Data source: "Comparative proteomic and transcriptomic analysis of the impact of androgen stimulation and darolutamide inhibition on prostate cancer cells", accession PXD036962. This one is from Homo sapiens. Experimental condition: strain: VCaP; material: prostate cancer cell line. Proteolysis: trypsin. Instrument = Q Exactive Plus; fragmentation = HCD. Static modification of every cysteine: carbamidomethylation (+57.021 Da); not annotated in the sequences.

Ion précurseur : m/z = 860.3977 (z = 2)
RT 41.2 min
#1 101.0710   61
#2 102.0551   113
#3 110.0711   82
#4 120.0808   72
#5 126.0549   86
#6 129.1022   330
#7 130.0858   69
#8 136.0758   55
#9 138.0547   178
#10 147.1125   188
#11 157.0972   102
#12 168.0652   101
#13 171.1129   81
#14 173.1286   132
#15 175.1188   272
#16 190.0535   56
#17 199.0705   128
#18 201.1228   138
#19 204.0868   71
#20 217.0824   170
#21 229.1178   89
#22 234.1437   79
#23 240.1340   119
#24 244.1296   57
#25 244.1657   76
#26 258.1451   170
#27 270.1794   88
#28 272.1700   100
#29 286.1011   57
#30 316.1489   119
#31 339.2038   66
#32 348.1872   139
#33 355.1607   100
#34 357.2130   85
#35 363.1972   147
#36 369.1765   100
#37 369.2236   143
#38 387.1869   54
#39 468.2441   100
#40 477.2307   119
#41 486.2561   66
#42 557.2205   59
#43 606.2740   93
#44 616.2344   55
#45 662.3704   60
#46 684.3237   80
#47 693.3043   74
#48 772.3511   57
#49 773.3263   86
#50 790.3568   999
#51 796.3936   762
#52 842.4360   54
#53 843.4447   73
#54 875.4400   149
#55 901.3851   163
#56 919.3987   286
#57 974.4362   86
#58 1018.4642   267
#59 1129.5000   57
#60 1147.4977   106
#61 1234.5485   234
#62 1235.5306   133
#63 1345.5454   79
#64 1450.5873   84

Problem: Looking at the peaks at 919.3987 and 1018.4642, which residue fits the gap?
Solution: Subtraction gives 99.0655, which matches the residue mass of valine (V) (99.0684).

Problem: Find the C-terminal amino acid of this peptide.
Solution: Lysine, symbol K.

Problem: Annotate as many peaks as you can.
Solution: y1 +K at 147.1125, y2 +S at 234.1437, y3 +N at 348.1872, y4 +E at 477.2307, y5 +E at 606.2740, y6 +S at 693.3043, y7 +P at 790.3568, y8 +E at 919.3987, y9 +V at 1018.4642, y10 +E at 1147.4977, y11 +S at 1234.5485, b2 +VG at 157.0972, b3 +L at 270.1794, b4 +S at 357.2130, b5 +E at 486.2561, y1-17 at 130.0858, y7-18 at 772.3511, y7-17 at 773.3263, y8-18 at 901.3851, y10-18 at 1129.5000, b4-18 at 339.2038, b5-18 at 468.2441, b7-18 at 684.3237, a2 at 129.1022, int. GL at 171.1129, int. LS-28 at 173.1286, int. SE-18 at 199.0705, int. LS at 201.1228, int. SE at 217.0824, int. EV at 229.1178, int. GLS-18 at 240.1340, int. GLS at 258.1451, int. SEV at 316.1489, int. GLSE at 387.1869, int. PSEEN at 557.2205, immonium E at 102.0551

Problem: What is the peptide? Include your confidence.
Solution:
1. VGLSESEVEPSEENSK: secure